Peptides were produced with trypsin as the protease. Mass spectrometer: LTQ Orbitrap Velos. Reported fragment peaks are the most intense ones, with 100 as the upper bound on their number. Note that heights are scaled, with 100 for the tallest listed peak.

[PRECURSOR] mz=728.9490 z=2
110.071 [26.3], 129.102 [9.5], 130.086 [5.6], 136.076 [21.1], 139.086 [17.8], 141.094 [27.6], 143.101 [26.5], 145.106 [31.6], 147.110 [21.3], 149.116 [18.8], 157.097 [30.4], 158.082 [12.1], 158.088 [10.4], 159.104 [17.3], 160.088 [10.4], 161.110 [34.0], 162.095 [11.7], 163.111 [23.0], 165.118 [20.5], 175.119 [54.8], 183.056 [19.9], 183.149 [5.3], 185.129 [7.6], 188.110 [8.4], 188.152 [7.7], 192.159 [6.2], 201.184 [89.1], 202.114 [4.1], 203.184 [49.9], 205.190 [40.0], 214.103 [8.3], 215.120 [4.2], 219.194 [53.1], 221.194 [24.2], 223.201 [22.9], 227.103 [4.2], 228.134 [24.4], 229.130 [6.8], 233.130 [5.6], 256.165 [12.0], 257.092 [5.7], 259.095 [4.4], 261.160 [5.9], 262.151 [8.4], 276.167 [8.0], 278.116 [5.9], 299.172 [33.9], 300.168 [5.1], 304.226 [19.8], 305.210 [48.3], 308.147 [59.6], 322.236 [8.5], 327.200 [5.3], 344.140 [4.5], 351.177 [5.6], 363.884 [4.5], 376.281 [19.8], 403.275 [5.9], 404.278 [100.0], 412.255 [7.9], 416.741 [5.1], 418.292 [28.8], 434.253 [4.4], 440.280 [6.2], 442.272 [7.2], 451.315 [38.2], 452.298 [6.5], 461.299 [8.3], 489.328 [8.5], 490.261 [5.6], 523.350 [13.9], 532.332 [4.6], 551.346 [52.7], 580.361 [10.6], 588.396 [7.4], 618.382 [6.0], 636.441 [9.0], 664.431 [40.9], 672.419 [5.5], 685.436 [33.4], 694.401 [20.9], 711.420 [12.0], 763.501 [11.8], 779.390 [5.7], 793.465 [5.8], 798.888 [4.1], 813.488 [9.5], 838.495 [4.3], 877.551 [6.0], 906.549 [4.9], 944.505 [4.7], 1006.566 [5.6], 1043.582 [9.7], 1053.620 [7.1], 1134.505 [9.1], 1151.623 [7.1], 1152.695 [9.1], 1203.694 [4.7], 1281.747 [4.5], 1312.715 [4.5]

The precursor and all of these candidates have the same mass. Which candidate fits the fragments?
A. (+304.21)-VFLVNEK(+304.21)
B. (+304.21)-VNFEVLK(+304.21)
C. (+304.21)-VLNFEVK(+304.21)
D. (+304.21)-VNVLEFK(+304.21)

A, namely (+304.21)-VFLVNEK(+304.21).

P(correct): 99%
Marked peaks: cleaved tag (305.210); int LVN (327.200); a1 (376.281); b1 (404.278); y1 (451.315); a2 (523.350); b2 (551.346); y2 (580.361); a3 (636.441); b3 (664.431); y3 (694.401); b4 (763.501); y4 (793.465); b5 (877.551); y5 (906.549); y6 (1053.620)